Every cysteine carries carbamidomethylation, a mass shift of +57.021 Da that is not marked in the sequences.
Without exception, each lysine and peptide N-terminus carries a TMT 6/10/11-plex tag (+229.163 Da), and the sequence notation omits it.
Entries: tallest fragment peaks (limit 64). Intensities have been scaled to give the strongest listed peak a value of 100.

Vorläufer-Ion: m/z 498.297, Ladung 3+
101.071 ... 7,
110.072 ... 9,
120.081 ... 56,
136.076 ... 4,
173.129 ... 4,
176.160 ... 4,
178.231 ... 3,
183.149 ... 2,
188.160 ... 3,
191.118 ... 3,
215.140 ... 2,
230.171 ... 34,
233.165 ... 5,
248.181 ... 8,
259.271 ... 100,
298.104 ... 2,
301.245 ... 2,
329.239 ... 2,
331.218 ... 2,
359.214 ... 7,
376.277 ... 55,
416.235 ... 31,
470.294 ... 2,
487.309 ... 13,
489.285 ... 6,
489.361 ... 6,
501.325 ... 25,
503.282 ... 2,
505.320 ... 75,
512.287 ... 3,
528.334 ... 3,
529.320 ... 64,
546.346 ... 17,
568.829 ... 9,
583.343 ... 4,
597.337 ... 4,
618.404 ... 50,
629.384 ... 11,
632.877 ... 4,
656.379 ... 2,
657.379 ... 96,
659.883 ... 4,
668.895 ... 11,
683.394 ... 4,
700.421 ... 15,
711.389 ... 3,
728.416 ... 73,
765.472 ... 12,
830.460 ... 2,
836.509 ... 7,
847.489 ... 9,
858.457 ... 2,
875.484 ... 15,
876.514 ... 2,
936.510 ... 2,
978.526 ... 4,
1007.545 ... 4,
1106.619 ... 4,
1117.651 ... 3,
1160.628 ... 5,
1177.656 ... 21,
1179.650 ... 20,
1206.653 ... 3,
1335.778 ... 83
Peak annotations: 376.277 = y1, 505.320 = y2, 618.404 = y3, 765.472 = y4, 836.509 = y5, 359.214 = b1, 416.235 = b2, 529.320 = b3, 657.379 = b4, 728.416 = b5, 875.484 = b6, 487.309 = y2-H2O, 1117.651 = y8-NH3, 711.389 = b5-NH3, 858.457 = b6-NH3, 331.218 = a1, 501.325 = a3, 629.384 = a4, 700.421 = a5, 847.489 = a6, 101.071 = imm(Q), 120.081 = imm(F), 230.171 = tag ion
Potential peptides:
* EGIQAFLEK [99%]
Formula: C63[13C]8H115N13[15N]2O19
Calculated mass: 1491.8703 Da
Explained intensity: 63%
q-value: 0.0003
Protein match: Probable enoyl-CoA hydratase (fadB, P94549)
Position in protein: 242-250
Protein's organism: Bacillus subtilis

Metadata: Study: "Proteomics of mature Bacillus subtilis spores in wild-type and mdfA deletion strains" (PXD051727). Taxonomy: Bacillus subtilis PY79. Digestion protease: trypsin. Instrument of acquisition: Orbitrap Fusion.